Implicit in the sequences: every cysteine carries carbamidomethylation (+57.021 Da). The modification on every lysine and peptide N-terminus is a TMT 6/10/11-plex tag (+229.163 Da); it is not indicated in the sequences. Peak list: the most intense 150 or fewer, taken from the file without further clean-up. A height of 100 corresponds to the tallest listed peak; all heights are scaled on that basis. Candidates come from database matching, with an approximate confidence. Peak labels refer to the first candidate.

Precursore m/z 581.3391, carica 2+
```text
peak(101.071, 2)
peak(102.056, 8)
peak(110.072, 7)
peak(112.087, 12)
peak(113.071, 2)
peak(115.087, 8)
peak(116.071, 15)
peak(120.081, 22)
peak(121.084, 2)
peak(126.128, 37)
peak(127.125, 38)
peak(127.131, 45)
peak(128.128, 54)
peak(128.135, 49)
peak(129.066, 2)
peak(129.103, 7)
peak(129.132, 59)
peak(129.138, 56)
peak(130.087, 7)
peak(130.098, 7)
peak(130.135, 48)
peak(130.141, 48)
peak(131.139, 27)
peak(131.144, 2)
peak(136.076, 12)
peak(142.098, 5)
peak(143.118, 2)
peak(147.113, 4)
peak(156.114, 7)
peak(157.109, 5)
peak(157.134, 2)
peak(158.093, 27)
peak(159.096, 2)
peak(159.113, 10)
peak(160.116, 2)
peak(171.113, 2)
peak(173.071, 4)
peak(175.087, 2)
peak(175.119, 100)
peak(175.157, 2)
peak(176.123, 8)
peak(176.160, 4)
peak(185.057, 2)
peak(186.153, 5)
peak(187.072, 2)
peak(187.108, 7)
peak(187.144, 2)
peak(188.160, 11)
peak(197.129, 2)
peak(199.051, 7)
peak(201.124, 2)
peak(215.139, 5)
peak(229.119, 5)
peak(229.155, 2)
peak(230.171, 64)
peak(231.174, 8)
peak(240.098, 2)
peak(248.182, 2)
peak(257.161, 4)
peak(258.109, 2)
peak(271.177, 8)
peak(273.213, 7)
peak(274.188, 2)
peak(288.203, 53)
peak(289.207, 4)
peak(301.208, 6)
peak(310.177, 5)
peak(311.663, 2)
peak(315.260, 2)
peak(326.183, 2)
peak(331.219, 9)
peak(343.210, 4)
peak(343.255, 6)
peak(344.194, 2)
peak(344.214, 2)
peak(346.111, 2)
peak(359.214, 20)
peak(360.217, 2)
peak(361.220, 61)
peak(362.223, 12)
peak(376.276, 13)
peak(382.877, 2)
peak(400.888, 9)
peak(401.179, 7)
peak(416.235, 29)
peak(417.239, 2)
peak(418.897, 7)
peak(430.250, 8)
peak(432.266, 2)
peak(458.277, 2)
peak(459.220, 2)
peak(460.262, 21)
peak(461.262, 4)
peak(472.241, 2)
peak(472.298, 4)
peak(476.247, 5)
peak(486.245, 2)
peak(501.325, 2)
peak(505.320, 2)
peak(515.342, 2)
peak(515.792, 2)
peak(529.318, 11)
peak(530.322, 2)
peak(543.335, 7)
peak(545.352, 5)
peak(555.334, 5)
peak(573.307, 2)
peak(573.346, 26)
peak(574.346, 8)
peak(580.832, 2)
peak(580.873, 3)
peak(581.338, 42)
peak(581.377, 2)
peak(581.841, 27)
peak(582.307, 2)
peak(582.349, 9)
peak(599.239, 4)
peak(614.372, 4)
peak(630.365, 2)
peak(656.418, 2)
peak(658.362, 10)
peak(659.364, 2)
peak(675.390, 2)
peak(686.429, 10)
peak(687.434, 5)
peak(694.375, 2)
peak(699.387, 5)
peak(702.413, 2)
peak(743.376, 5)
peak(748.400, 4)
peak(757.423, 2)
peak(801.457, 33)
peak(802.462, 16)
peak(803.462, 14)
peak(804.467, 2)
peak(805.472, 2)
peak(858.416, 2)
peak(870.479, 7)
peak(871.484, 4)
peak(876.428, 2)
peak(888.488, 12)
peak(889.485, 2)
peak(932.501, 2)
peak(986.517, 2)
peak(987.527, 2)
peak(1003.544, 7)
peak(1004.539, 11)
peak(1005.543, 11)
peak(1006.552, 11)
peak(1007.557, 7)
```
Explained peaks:
ion	m/z
y1	175.12
y2	274.19
y3	361.22
y4	476.25
y6	702.41
b1	359.21
b2	460.26
b3	573.35
b4	686.43
b5	801.46
b6	888.49
y1-H2O	157.11
y1-NH3	158.09
y2-NH3	257.16
y3-H2O	343.21
y3-NH3	344.19
y4-NH3	459.22
b3-H2O	555.33
b6-H2O	870.48
a1	331.22
a2	432.27
a3	545.35
prec 2+	581.34
int SV-CO	159.11
int SV	187.11
int TI-CO	187.14
int TI-H2O	197.13
int LN[Deamidated]-CO	201.12
int TI	215.14
int LN[Deamidated]	229.12
immonium E	102.06
immonium R-NH3	112.09
whole tag	230.17
reporter ion	126.13
reporter ion	127.13
reporter ion	127.13
reporter ion	128.13
reporter ion	128.14
reporter ion	129.13
reporter ion	129.14
reporter ion	130.14
reporter ion	130.14
reporter ion	131.14
reporter ion	131.14
y1-NH3 13C	159.10
int SV-CO 13C	160.12
y1 13C	176.12
whole tag 13C	231.17
y3-H2O 13C	344.21
b1 13C	360.22
y3 13C	362.22
b2 13C	461.26
b3 13C	574.35
prec 2+ 13C	581.84
b4 13C	687.43
b5 13C	802.46
b5 13C2	803.46
b5 13C3	804.47
b6-H2O 13C	871.48
b6 13C	889.49
Best hit: ETILN[Deamidated]SVR [99%]
Modifications: deamidation on N5 | Share of listed intensity explained: 69% | Backbone bonds with an ion: 7 of 7 | Precursor neutral mass: 1160.664 Da | Residues the ladder does not order: none

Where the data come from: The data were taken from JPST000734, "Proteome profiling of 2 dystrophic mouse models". Source species: Mus musculus. Proteolysis: trypsin. Acquisition: HCD on Q Exactive.